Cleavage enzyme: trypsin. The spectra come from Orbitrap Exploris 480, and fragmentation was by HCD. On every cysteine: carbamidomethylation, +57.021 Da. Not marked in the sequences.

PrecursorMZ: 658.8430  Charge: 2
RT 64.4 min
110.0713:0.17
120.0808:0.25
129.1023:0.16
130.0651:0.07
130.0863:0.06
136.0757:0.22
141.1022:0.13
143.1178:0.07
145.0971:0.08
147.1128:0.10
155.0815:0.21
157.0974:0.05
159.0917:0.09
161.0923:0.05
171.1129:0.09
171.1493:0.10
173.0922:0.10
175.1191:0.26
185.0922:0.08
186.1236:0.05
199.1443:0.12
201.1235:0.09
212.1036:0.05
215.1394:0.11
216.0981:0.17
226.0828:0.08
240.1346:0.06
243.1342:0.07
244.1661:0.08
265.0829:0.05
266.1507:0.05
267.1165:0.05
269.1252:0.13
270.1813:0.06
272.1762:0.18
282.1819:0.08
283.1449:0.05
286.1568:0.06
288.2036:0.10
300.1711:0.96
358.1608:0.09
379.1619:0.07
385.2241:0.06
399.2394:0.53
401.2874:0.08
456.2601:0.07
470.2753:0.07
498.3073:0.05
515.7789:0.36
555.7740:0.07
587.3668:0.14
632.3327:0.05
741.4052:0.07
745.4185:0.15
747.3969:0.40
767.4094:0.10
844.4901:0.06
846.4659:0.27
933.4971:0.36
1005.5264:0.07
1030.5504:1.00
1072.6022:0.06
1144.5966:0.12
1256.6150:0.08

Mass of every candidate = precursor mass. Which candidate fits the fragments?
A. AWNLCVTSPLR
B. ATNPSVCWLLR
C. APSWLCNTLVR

B; ATNPSVCWLLR. Matched b and y ions per candidate: 2 for A, 11 for B and 1 for C.

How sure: almost certain
Ions assigned: 145.0971 -> a2, 155.0815 -> b2-H2O, 159.0917 -> immonium W, 173.0922 -> b2, 175.1191 -> y1, 269.1252 -> b3-H2O, 288.2036 -> y2, 401.2874 -> y3, 515.7789 -> y8^2, 587.3668 -> y4, 747.3969 -> y5, 846.4659 -> y6, 933.4971 -> y7, 1030.5504 -> y8, 1144.5966 -> y9
Further peaks fit a co-eluting peptide: IEDLVLEQLSR, charge 2, m/z 657.87; its peaks: 243.1342 -> b2, 358.1608 -> b3, 632.3327 -> y5, 745.4185 -> y6, 844.4901 -> y7, 1072.6022 -> y9